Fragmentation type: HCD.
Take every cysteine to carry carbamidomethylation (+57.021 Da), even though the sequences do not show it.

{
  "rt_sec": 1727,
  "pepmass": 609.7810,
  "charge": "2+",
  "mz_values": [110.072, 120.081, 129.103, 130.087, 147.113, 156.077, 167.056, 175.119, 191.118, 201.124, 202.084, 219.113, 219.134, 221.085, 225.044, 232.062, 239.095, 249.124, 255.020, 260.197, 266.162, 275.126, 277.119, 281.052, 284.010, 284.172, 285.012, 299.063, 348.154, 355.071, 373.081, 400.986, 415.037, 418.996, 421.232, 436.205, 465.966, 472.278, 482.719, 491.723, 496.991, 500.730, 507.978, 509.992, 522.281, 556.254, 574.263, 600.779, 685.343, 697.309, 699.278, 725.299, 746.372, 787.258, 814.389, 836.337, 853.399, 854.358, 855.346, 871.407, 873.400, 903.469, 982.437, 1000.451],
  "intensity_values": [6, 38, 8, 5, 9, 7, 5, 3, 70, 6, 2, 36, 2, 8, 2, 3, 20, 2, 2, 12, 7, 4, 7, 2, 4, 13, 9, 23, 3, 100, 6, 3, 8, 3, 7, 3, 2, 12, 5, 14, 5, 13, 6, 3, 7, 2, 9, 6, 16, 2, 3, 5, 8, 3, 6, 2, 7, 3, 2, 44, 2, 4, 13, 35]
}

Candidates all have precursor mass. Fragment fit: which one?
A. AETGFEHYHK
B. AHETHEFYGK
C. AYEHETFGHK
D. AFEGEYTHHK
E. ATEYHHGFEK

D, AFEGEYTHHK. b and y ions matched: 3 for A, 2 for B, 3 for C, 13 for D and 2 for E.

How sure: confident
Ion assignments: 110.07 = imm(H); 120.08 = imm(F); 129.10 = y1-H2O; 130.09 = y1-NH3; 147.11 = y1; 191.12 = a2; 219.11 = b2; 249.12 = internal-FE-CO; 266.16 = y2-H2O; 275.13 = internal-HH; 277.12 = internal-FE; 284.17 = y2; 348.15 = b3; 421.23 = y3; 436.21 = y7 2+; 491.72 = y8-H2O 2+; 500.73 = y8 2+; 522.28 = y4; 574.26 = y9 2+; 600.78 = precursor-H2O 2+; 685.34 = y5; 814.39 = y6; 853.40 = y7-H2O; 871.41 = y7; 982.44 = y8-H2O; 1000.45 = y8